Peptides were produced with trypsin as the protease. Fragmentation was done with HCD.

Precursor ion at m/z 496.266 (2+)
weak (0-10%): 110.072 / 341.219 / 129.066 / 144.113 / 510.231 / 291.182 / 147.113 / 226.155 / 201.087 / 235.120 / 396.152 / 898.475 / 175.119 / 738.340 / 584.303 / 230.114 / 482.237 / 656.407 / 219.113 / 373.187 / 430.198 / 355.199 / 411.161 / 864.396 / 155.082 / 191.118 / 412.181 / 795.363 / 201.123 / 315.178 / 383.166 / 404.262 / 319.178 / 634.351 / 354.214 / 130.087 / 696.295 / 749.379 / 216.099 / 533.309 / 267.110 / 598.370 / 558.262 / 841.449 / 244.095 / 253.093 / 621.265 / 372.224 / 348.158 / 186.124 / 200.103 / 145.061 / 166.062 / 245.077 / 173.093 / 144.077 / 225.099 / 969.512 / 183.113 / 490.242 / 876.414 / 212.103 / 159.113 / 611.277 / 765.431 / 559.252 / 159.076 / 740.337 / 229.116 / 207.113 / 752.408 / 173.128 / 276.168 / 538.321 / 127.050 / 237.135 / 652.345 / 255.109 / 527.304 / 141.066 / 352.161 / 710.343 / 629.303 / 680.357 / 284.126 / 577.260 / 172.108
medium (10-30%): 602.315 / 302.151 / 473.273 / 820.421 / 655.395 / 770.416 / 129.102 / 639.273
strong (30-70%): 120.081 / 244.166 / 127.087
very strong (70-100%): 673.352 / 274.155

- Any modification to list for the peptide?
  Yes, report carbamylation on the N-terminus.

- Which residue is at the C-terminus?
  Lysine, i.e. K.

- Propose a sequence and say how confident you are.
  (+43.01)-KFAETQPK
Match confidence: 95%

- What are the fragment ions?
  * 120.081 = imm F
* 129.102 = y1-18
* 130.087 = y1-17
* 144.113 = a1
* 147.113 = y1
* 172.108 = b1
* 173.093 = int(AE-28)
* 191.118 = int(FA-28)
* 201.087 = int(AE)
* 212.103 = int(TQ-18)
* 219.113 = int(FA)
* 226.155 = y2-18
* 230.114 = int(TQ)
* 244.166 = y2
* 291.182 = a2
* 302.151 = b2-17
* 319.178 = b2
* 348.158 = int(FAE)
* 354.214 = y3-18
* 355.199 = y3-17
* 372.224 = y3
* 373.187 = b3-17
* 473.273 = y4
* 584.303 = y5-18
* 602.315 = y5
* 673.352 = y6
* 820.421 = y7

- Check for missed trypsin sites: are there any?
  Yes, 1: after K1.

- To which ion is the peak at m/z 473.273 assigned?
  Ion y4 is the peak at m/z 473.273: the last 4 residues (TQPK), charge 1+.

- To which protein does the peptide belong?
  Elongation factor 1-gamma (EEF1G, P26641), residues 220 to 227.

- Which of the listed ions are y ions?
  y1, y2, y3, y4, y5, y6 and y7.